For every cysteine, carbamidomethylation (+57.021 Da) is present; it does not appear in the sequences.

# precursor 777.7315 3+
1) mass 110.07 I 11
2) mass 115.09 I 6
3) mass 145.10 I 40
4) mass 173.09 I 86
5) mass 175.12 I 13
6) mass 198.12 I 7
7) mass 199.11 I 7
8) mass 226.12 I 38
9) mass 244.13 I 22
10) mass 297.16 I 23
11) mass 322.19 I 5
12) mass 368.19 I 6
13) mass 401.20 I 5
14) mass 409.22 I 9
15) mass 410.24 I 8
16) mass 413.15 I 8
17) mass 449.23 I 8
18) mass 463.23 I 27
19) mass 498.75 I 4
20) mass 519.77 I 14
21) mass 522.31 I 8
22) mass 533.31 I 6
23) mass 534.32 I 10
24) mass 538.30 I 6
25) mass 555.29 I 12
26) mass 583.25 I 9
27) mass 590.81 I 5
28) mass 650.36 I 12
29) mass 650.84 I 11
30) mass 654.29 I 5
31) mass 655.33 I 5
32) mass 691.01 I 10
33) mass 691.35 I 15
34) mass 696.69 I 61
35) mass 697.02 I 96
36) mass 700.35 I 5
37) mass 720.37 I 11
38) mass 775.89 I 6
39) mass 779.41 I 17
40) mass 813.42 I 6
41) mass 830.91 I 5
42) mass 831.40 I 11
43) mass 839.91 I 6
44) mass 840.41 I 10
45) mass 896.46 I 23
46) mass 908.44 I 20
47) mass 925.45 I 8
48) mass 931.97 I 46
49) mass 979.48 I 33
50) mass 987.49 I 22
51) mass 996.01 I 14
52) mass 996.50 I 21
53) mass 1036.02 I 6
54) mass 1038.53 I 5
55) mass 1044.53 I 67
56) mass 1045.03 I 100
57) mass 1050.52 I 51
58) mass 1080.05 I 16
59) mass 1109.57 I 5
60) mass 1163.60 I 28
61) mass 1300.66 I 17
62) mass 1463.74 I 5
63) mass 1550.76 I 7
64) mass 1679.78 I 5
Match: TAAPQALQSYHLAAEEQLSFR [99%]
Mods: none
Formula: C103H159N29O33
Calculated monoisotopic mass: 2330.1655 Da
Precursor mass error: +3.1 ppm
Bond coverage: 18 of 20
Precursor neutral mass: 2330.173 Da
Stretches of unproven order: T1-A2, Q17-L18
What each peak is:
- 1045.03: y18++ M+1
- 697.02: y18+++ M+1
- 173.09: b2
- 1044.53: y18++
- 696.69: y18+++
- 1050.52: y9
- 931.97: y16++
- 145.10: a2
- 226.12: b3-H2O
- 979.48: y8
- 1163.60: y10
- 297.16: int(APQ)
- 896.46: y15++
- 244.13: b3
- 987.49: y17-NH3++
- 996.50: b19-H2O++
- 908.44: y7
- 779.41: y6
- 1300.66: y11
- 1080.05: y19++
- 996.01: y17++
- 175.12: y1
- 650.36: y5
- 650.84: y11++
- 831.40: y14-NH3++
- 720.37: y19+++
- 110.07: immonium H
- 840.41: y14++ M+1
- 409.22: y3
- 410.24: int(PQAL)
- 1550.76: y13
- 1036.02: y18-NH3++
- 839.91: y14++
- 775.89: y13++
- 538.30: int(PQALQ)
- 368.19: int(AAPQ)
- 1463.74: y12
- 830.91: y14-H2O++
- 322.19: y2

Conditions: Sample source (organism): Homo sapiens. These are HCD spectra.